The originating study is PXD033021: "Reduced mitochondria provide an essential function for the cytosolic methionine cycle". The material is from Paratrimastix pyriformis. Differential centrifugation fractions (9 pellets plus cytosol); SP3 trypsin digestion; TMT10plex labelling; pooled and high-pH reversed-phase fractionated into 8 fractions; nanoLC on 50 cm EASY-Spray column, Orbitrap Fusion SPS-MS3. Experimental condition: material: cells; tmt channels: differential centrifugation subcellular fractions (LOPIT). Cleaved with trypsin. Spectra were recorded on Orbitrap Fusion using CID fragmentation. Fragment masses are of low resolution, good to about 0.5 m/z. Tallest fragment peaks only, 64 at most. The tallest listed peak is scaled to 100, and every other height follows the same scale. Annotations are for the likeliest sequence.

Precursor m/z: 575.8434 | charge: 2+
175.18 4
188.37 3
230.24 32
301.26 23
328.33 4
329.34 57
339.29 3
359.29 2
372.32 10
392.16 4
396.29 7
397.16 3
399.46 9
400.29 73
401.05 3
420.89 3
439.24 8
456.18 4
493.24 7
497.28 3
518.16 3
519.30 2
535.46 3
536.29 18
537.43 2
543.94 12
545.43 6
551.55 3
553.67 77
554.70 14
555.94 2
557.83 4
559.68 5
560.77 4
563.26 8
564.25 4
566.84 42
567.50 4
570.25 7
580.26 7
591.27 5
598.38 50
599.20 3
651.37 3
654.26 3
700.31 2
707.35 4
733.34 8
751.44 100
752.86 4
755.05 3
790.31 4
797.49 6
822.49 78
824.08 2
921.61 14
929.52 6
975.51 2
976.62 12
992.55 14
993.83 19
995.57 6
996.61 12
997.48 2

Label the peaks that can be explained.
* 175.18 = y1
* 301.26 = a1
* 329.34 = b1
* 359.29 = y3
* 372.32 = a2
* 400.29 = b2
* 439.24 = y4-NH3
* 497.28 = b3
* 536.29 = y5-NH3
* 537.43 = y5-NH3 M+1
* 566.84 = parent-H2O++
* 598.38 = b4
* 599.20 = b4 M+1
* 733.34 = y7-H2O
* 751.44 = y7
* 822.49 = y8
* 976.62 = b8

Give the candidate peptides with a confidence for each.
[TMT6plex]-VAPTPPPSR (prob. 99%)

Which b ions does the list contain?
b1, b2, b3, b4 and b8.